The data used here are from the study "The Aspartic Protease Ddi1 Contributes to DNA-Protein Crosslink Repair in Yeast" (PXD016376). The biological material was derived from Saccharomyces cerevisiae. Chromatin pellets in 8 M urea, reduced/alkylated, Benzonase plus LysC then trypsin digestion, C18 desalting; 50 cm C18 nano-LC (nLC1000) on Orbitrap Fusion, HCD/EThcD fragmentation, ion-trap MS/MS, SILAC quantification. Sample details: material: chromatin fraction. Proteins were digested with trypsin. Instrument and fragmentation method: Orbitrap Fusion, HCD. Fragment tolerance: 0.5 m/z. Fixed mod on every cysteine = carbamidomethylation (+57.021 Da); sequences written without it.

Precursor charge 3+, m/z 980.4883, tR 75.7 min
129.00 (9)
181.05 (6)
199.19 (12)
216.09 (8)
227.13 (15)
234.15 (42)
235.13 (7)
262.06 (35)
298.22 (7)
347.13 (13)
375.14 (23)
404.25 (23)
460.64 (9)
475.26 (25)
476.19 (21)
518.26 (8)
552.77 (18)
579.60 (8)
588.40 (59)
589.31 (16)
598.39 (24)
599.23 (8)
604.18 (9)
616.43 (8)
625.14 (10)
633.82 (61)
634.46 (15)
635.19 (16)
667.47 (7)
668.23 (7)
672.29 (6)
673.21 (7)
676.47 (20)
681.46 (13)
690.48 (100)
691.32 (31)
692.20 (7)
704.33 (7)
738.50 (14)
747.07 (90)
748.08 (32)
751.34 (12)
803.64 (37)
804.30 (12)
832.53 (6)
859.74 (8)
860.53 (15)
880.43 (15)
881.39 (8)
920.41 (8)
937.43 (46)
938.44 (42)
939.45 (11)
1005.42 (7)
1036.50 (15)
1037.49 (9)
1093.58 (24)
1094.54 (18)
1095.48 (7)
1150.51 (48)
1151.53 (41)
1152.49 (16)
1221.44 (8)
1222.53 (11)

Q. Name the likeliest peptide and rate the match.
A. NM[+15.9949]ITGTSQADCAILIIAGGVGEFEAGISK - 0.99

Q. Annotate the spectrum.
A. 234.15 [y2+], 404.25 [y4+], 475.26 [y5+], 604.18 [y6+], 751.34 [y7+], 880.43 [y8+], 937.43 [y9+], 1036.50 [y10+], 1093.58 [y11+], 1150.51 [y12+], 1221.44 [y13+], 262.06 [b2+], 375.14 [b3+], 920.41 [b9+], 598.39 [b11++], 633.82 [b12++], 690.48 [b13++], 747.07 [b14++], 803.64 [b15++], 129.00 [y1-H2O+], 216.09 [y2-H2O+], 704.33 [b7-NH3+], 347.13 [y3+ or a3+], 881.39 [y8+ 13C], 1037.49 [y10+ 13C], 1094.54 [y11+ 13C], 1151.53 [y12+ 13C]

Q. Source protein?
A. Elongation factor 1-alpha (TEF1, P02994), residues 101 to 129.